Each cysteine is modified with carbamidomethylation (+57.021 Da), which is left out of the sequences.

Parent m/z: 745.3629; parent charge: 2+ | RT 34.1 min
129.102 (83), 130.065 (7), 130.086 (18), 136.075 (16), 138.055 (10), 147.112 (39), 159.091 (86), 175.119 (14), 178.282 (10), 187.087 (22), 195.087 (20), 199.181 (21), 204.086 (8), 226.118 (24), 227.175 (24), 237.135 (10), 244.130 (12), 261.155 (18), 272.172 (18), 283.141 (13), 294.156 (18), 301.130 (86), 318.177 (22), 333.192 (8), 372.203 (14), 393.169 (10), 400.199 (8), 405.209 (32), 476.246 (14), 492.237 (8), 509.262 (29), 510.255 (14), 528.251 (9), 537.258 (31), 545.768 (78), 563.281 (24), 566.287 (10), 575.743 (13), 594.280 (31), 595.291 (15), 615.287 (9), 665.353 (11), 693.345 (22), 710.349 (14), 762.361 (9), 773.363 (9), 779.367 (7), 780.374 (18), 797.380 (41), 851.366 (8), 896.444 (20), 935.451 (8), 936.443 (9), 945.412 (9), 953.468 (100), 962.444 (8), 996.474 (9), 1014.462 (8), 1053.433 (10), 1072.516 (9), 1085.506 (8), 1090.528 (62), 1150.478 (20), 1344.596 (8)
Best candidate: GGWVHGVSFSASGNK - secure
Modifications: none
Formula: C66H96N20O20
Calculated mass: 1488.7110 Da
Measured neutral mass: 1488.711 Da
Order not fixed by the main ion series: G1-W3
Assigned peaks:
953.468  y10
159.091  imm. W
301.130  b3
129.102  y1-H2O
545.768  y11^2+
1090.528  y11
797.380  y8
147.112  y1
405.209  y4
537.258  b5
594.280  b6
509.262  a5
563.281  y6
693.345  b7
318.177  y3
896.444  y9
195.087  HG internal
130.086  y1-NH3
261.155  y2
294.156  VHG internal
780.374  b8
710.349  y7
372.203  a4
476.246  y5
244.130  y2-NH3
665.353  a7
237.135  VH internal
566.287  a6
762.361  b8-H2O
1072.516  y11-H2O
936.443  y10-NH3
615.287  b13^2+
996.474  b10-H2O
1085.506  b11
935.451  y10-H2O
400.199  b4
779.367  y8-H2O

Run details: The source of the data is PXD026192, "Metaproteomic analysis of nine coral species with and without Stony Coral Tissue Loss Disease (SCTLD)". Metaproteomic survey of the coral holobiont in nine reef-building coral species sampled as apparently healthy colonies or colonies with Stony Coral Tissue Loss Disease (SCTLD), to find molecular traits of disease progression shared across species. The runs here cover six species. Recorded for this sample: organism: Meandrina meandrites; material: coral nubbin (tissue with skeleton). The digest was prepared with trypsin. Acquired on Orbitrap Fusion Lumos.